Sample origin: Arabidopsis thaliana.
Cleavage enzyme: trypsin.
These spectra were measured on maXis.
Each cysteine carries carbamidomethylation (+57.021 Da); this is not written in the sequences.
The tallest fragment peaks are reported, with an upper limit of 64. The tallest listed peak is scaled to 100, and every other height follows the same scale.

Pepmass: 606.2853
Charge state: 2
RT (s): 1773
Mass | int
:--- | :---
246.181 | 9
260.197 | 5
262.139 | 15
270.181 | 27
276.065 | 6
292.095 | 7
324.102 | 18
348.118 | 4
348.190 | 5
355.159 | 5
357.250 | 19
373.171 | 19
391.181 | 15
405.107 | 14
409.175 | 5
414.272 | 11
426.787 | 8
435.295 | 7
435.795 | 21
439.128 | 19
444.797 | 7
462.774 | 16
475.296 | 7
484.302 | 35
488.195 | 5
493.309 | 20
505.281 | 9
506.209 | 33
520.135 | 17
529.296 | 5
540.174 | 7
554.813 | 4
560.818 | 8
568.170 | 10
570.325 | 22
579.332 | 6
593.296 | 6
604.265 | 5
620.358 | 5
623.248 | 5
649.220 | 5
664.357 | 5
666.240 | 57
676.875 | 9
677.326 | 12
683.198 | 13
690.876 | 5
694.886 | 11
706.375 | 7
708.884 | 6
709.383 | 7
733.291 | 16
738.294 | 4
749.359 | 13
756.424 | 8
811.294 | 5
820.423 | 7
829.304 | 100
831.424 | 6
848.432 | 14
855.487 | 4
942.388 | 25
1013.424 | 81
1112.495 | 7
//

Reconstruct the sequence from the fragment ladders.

Converting the precursor at m/z 606.2853 (2+) to neutral mass gives 1210.556 Da.

Stepping through the y ions from the C-terminus, beginning from water plus a proton (19.018):
y2 262.139: +243.121 = possibly D + K, or R + S
y3 391.181: +129.042 = E
y4 506.209: +115.028 = D
y5 666.240: +160.031 = C(+57.02)
y6 829.304: +163.064 = Y
y7 942.388: +113.084 = L/I
y8 1013.424: +71.036 = A
y9 1112.495: +99.071 = V
Subtracting the last y ion from MH+: 99.07 = V

Sequence with mass gaps: VVALYCDE<gap 243.121>. Read L as L or I.

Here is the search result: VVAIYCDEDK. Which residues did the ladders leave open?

243.121 = DK (calculated 243.122)
The peptide's calculated mass is 1210.554 Da.

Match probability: 0.99
Matched peaks:
- y6, 829.304
- y8, 1013.424
- y5, 666.240
- y4, 506.209
- b3, 270.181
- y7, 942.388
- y3-H2O, 373.171
- int YCD, 439.128
- int YC, 324.102
- int CDED, 520.135
- y3, 391.181
- y2, 262.139
- int CDE, 405.107
- int YCDE, 568.170
- y9, 1112.495
- int CD, 276.065
- y4-H2O, 488.195
- int AIY, 348.190
- y6-H2O, 811.294
- y5-NH3, 649.220